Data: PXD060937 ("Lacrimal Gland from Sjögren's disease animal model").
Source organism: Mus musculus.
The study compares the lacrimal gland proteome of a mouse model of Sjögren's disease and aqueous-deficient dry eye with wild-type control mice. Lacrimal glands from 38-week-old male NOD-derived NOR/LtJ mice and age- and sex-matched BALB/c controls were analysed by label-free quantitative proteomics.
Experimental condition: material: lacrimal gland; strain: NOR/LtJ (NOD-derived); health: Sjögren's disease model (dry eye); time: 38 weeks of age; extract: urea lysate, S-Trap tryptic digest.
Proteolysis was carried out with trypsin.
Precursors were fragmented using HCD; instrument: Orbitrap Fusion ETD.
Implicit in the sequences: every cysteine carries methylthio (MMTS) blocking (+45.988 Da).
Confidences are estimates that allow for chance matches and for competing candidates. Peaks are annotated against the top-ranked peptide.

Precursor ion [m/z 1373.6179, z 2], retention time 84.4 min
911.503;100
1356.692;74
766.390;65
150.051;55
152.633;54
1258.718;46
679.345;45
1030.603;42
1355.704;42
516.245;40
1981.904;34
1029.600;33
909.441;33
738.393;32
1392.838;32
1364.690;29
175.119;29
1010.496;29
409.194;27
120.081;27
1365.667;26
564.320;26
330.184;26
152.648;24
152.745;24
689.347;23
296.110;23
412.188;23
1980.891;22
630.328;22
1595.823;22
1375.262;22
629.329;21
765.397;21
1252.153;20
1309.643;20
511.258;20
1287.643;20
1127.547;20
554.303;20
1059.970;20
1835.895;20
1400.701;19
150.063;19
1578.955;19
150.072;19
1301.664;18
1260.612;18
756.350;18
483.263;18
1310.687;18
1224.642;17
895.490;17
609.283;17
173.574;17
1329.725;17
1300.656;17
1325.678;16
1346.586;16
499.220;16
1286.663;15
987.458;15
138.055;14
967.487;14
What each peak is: 296.110 = y2, 409.194 = y3, 609.283 = y5, 756.350 = y6, 1980.891 = y17, 516.245 = b6, 629.329 = b7, 766.390 = b8, 1287.643 = b13, 1400.701 = b14, 499.220 = b6-NH3, 987.458 = b19-NH3^2+, 738.393 = a8, 120.081 = immonium F, 1981.904 = y17 M+1
Top candidate: SSAAQAIHPGYGFLSENMEFAELCK (0.90)
Precursor mass error: -0.9 ppm
Bond coverage: 9 of 24
Protein match: Methylcrotonoyl-CoA carboxylase subunit alpha, mitochondrial (Mccc1, Q99MR8)
Position in protein: 115-139
Order not fixed by the main ion series: S1-A6, P9-F13, S15-E19, A21-E22, C24-K25